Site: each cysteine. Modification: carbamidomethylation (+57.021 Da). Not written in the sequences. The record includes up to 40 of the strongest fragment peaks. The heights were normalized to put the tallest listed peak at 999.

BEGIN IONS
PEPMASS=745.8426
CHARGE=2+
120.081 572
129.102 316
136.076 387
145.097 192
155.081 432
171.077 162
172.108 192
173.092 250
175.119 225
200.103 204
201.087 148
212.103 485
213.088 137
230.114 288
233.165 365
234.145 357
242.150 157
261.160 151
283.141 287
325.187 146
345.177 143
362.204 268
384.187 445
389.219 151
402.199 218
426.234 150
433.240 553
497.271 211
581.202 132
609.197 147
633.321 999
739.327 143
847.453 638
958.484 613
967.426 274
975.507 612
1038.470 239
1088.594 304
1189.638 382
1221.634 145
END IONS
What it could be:
1. FLQAYEGNM[Oxidation]M[Oxidation]VR (0.90)
Mods: oxidation on M9 and oxidation on M10; Share of listed intensity explained: 21%; Cleavages seen: 4 of 11
Peaks accounted for: y1 = 175.119, y6 = 739.327, b2 = 261.160, b3 = 389.219, y8-64 = 967.426, y9-64 = 1038.470, a2 = 233.165, imm. F = 120.081, imm. Y = 136.076

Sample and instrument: Protein digestion was performed with trypsin. Acquired on Q Exactive. Fragment peaks have been charge-reduced to 1+ wherever their charge could be determined.